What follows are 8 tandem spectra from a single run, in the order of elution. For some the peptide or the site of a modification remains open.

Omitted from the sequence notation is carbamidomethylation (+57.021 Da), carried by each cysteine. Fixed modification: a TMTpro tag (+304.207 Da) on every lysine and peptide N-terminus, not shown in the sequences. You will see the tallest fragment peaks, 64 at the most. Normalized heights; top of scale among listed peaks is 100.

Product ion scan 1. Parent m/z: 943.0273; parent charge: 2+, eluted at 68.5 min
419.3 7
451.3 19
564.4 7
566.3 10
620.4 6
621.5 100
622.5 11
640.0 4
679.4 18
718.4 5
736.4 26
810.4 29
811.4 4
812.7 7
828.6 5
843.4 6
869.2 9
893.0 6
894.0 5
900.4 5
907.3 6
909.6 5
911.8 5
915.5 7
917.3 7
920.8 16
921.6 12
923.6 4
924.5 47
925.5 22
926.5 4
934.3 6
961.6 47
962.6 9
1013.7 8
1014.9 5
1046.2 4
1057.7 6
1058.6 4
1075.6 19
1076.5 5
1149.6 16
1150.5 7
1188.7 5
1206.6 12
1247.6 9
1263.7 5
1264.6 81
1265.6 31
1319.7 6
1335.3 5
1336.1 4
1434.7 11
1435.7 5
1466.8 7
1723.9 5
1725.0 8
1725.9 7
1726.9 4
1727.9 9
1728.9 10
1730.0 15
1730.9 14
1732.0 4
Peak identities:
451.3	y1
564.4	y2
621.5	y3
736.4	y4
961.6	y6
1075.6	y7
1206.6	y8
1319.7	y9
1466.8	y10
419.3	b1
566.3	b2
679.4	b3
810.4	b4
924.5	b5
1149.6	b7
1264.6	b8
1434.7	b10
718.4	y4-H2O
1247.6	b8-NH3
622.5	y3 iso1
811.4	b4 iso1
925.5	b5 iso1
962.6	y6 iso1
1076.5	y7 iso1
1150.5	b7 iso1
1265.6	b8 iso1
1435.7	b10 iso1
Call: NFLMNPQN(deam)GLK, secure
Modifications: deamidation on N8; Elemental formula: C72[13C]14H139N17[15N]4O23S; Cleavages seen: 9 of 10; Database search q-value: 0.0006; Source protein: Ubiquitin-like domain-containing CTD phosphatase 1 (UBLCP1, Q8WVY7); Species: Homo sapiens; Residues whose order the peaks leave open: P6-Q7

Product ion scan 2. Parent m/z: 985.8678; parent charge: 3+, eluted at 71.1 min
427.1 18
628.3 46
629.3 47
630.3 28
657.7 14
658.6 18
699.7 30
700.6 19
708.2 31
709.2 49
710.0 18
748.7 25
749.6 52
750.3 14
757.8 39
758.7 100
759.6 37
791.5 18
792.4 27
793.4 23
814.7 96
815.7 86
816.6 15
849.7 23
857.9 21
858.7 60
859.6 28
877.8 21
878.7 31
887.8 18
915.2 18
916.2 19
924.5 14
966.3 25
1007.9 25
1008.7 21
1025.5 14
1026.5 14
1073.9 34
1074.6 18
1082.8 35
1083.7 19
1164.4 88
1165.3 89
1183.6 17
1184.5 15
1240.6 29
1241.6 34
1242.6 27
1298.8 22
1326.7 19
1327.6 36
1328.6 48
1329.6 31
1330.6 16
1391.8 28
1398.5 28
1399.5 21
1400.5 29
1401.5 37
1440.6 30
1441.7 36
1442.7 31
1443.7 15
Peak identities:
792.4	y4
1326.7	y8
628.3	y13+++
758.7	b11++
858.7	b13++
1082.8	b16++
1183.6	y17-H2O++
Call: GPIN(deam)QVCSEILLSRMCANKR, outside chance or GPINQ(deam)VCSEILLSRMCANKR, outside chance or SVHGPPPPLLSGLAMDSHRVGAATAGR, outside chance

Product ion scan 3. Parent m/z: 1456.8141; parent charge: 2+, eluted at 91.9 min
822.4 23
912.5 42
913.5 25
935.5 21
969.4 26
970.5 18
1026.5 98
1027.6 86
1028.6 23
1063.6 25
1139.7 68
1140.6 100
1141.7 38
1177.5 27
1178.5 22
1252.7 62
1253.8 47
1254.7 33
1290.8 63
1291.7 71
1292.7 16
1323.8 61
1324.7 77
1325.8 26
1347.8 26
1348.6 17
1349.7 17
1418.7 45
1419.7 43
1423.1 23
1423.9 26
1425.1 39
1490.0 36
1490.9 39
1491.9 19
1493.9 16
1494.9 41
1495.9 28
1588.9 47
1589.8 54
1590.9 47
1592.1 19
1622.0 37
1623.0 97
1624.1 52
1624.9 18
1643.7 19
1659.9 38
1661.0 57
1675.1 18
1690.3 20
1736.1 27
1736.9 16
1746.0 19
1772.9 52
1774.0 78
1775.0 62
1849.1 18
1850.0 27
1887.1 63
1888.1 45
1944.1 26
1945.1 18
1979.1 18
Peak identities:
912.5	y9
969.4	y10
1026.5	y11
1139.7	y12
1252.7	y13
1323.8	y14
1493.9	y16
1622.0	y18
1849.1	y20
822.4	b6
935.5	b7
1063.6	b8
1177.5	b9
1290.8	b10
1347.8	b11
1418.7	b12
1588.9	b14
1659.9	b15
1772.9	b16
913.5	y9 iso1
970.5	y10 iso1
1178.5	b9 iso1
1253.8	y13 iso1
1348.6	b11 iso1
1419.7	b12 iso1
1589.8	b14 iso1
Call: GMGSGQLQNLGAAVAILGGPGTVQGVVR selected as M+1, probable or GMGSGQLQN(deam)LGAAVAILGGPGTVQGVVR, outside chance
Modifications: only the fixed ones; Elemental formula: C119[13C]7H216N36[15N]2O38S; Cleavages seen: 13 of 27; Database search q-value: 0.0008; Source protein: Copper chaperone for superoxide dismutase (CCS, O14618); Species: Homo sapiens; Residues whose order the peaks leave open: G1-Q6, A13-V14, P20-R28

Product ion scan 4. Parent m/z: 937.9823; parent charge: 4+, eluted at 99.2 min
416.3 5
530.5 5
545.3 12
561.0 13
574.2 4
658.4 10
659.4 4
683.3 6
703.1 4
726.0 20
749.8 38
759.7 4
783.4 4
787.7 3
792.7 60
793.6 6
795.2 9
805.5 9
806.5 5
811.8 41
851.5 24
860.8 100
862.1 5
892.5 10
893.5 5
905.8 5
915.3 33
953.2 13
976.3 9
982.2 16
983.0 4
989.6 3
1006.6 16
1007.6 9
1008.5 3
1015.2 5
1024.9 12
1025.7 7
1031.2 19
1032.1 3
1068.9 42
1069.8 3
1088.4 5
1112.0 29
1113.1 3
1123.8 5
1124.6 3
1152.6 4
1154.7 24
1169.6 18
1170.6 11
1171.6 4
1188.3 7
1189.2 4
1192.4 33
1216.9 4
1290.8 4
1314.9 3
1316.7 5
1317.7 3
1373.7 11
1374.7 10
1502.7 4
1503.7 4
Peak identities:
416.3	y3
545.3	y4
658.4	y5
805.5	y6
892.5	y7
1006.6	y8
1169.6	y9
1316.7	y10
1373.7	y11
1502.7	y12
851.5	y14++
1314.9	y22++
561.0	b5++
759.7	b8++
795.2	b9++
726.0	b14+++
749.8	b15+++
1188.3	b16++
792.7	b16+++
811.8	b17+++
953.2	b20+++
982.2	b21+++
1031.2	b22+++
1068.9	b23+++
989.6	y8-NH3
1152.6	y9-NH3
860.8	b18+++ or b10++
915.3	y23+++ or b19+++
659.4	y5 iso1
806.5	y6 iso1
893.5	y7 iso1
1007.6	y8 iso1
1170.6	y9 iso1
1317.7	y10 iso1
1374.7	y11 iso1
1503.7	y12 iso1
Call: GNKPDFHLAMPTEQAEGFYNSFLEQLR selected as M+1, favoured or GN(deam)KPDFHLAMPTEQAEGFYNSFLEQLR, outside chance

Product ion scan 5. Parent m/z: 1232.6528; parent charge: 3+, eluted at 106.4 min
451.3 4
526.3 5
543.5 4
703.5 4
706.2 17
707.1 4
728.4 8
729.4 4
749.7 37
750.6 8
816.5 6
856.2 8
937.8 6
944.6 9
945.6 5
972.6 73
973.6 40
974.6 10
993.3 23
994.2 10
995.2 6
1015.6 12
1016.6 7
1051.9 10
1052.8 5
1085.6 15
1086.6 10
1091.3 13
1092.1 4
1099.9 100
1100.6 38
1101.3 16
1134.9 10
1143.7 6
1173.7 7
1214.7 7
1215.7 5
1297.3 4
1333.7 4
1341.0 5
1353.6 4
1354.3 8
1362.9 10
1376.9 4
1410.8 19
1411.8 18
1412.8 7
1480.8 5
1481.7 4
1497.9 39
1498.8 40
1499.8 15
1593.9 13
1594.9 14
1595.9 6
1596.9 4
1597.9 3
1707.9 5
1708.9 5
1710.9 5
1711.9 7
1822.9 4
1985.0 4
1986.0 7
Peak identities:
451.3	y1
728.4	y4
972.6	y6
1085.6	y7
543.5	y7++
1214.7	y8
1410.8	y10
706.2	y10++
1497.9	y11
749.7	y11++
1710.9	y13
856.2	y13++
937.8	y14++
1051.9	y16++
1341.0	y21++
1376.9	y22++
703.5	b4
816.5	b5
944.6	b6
1015.6	b7
1173.7	b9
1333.7	b10
1480.8	b11
1593.9	b12
1822.9	b14
1986.0	b15
993.3	b15++
1143.7	b18++
1362.9	b22++
1091.3	b17-H2O++
1134.9	b18-H2O++
1297.3	b21-H2O++
1099.9	b17++ or y17-H2O++
729.4	y4 iso1
945.6	b6 iso1
973.6	y6 iso1
1016.6	b7 iso1
1086.6	y7 iso1
1215.7	y8 iso1
1411.8	y10 iso1
1481.7	b11 iso1
1498.8	y11 iso1
1594.9	b12 iso1
1711.9	y13 iso1
Call: VVAELQAGTCFIN(deam)NYNVSPVELPFGGYK, uncertain or VVAELQAGTCFINN(deam)YNVSPVELPFGGYK, outside chance or VVAELQAGTCFINNYN(deam)VSPVELPFGGYK, outside chance or VVAELQAGTCFINNYNVSPVELPFGGYK selected as M+1, outside chance
Source protein: 4-trimethylaminobutyraldehyde dehydrogenase (ALDH9A1, P49189); Species: Homo sapiens

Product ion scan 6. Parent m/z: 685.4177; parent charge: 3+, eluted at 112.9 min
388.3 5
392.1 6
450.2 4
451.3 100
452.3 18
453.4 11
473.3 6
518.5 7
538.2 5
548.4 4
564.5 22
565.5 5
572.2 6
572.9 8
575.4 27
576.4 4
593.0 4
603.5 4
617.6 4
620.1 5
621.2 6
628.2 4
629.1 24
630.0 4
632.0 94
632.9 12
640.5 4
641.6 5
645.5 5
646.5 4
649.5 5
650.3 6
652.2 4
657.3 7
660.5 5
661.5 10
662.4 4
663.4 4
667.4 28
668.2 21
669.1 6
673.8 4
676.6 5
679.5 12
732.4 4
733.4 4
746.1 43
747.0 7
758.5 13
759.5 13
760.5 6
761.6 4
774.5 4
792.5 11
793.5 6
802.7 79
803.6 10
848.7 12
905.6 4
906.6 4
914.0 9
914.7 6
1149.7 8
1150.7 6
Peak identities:
451.3	y1
564.5	y2
679.5	y3
792.5	y4
905.6	y5
759.5	b4
906.6	b5
1149.7	b7
632.0	b8++
746.1	b10++
802.7	b11++
661.5	y3-H2O
774.5	y4-H2O
452.3	y1 iso1
565.5	y2 iso1
760.5	b4 iso1
1150.7	b7 iso1
Call: N(deam)LLIFENLIDLK, probable
Modifications: deamidation on N1; Elemental formula: C84[13C]14H162N16[15N]4O26; Cleavages seen: 7 of 11; Source protein: DNA-dependent protein kinase catalytic subunit (PRKDC, P78527); Species: Homo sapiens; Residues whose order the peaks leave open: N1-I4, E6-N7

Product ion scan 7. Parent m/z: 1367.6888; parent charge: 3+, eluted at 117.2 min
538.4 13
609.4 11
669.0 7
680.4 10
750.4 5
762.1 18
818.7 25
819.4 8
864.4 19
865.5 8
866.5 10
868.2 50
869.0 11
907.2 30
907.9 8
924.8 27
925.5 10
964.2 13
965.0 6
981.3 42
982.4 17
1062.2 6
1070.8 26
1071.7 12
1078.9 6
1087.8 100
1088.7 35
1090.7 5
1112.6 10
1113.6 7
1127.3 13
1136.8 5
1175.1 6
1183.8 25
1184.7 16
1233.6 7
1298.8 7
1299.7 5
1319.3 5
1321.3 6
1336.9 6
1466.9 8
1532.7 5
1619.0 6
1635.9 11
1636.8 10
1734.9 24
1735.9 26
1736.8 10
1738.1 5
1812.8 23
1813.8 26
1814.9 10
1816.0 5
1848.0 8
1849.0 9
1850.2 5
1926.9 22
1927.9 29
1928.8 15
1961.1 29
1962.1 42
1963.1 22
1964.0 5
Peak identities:
538.4	y2
609.4	y3
680.4	y4
866.5	y5
1112.6	y7
1298.8	y8
1812.8	y13
907.2	y13++
1233.6	y19++
750.4	b4
864.4	b5
1090.7	b7
1336.9	b9
669.0	b9++
762.1	b11++
1635.9	b12
1734.9	b13
868.2	b13++
1848.0	b14
1961.1	b15
981.3	b15++
1087.8	b17++
1175.1	y18-H2O++
865.5	b5 iso1
1113.6	y7 iso1
1299.7	y8 iso1
1636.8	b12 iso1
1735.9	b13 iso1
1813.8	y13 iso1
1849.0	b14 iso1
1962.1	b15 iso1
Call: FALNNPEM(ox)VEGLVLINVN(deam)PCAEGWMDWAASK, uncertain or FALNNPEM(ox)VEGLVLINVNPCAEGWMDWAASK selected as M+1, outside chance or FALNNPEM(ox)VEGLVLIN(deam)VNPCAEGWMDWAASK, outside chance
Source protein: Protein NDRG1 (NDRG1, Q92597); Species: Homo sapiens

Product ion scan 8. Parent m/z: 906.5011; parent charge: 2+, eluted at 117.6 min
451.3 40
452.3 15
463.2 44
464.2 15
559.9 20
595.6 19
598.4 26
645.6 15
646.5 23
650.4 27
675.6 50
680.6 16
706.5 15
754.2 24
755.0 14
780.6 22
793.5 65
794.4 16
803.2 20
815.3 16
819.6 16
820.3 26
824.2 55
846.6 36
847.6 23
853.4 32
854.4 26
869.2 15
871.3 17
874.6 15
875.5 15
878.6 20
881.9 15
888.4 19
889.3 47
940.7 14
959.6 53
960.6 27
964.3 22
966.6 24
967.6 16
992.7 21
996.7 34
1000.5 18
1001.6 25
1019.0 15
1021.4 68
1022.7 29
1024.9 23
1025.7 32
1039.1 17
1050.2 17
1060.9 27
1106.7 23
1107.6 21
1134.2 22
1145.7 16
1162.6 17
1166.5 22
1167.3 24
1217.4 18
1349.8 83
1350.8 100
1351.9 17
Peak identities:
463.2	y4
706.5	y6
853.4	y7
966.6	y8
1162.6	y10
650.4	b3
846.6	b5
959.6	b6
1106.7	b7
1349.8	b9
464.2	y4 iso1
847.6	b5 iso1
960.6	b6 iso1
967.6	y8 iso1
Call: ITMPVIFNEPLSF, favoured

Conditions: Taxonomy: Homo sapiens. The protease here was trypsin. Measured on Orbitrap Eclipse (CID). MS2 resolution: low (0.5 m/z tolerance).